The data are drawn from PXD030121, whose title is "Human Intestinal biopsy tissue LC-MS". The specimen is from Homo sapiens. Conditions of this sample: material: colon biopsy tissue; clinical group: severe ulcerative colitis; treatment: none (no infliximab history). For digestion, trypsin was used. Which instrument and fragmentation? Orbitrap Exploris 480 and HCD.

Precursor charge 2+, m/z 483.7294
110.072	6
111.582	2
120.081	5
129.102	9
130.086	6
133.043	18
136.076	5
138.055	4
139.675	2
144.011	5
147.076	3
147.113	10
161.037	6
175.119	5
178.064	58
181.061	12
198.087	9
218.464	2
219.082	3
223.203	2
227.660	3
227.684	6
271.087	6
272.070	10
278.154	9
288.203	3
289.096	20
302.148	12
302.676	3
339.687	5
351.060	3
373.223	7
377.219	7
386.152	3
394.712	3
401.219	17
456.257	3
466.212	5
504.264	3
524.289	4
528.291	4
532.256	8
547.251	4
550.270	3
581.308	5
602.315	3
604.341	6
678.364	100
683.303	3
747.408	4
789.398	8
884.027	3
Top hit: C[+57.0215]QPGFVMK
Certainty: confident
Modified residues: carbamidomethylation on C1; Molecular formula: C42H67N11O11S2; Monoisotopic mass: 965.4463 Da; Backbone bonds with an ion: 6 of 7; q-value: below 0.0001; Order not shown by the fragments: C1-Q2
Interpreted peaks: y1 at 147.113; y2 at 278.154; y3 at 377.219; y4 at 524.289; y5 at 581.308; y6 at 678.364; y6++ at 339.687; b2 at 289.096; b3 at 386.152; y1-H2O at 129.102; y1-NH3 at 130.086; y7-NH3 at 789.398; b2-H2O at 271.087; b2-NH3 at 272.070; a1 at 133.043; int PGF at 302.148; int PGFV at 401.219; int PGFVM at 532.256; imm(F) at 120.081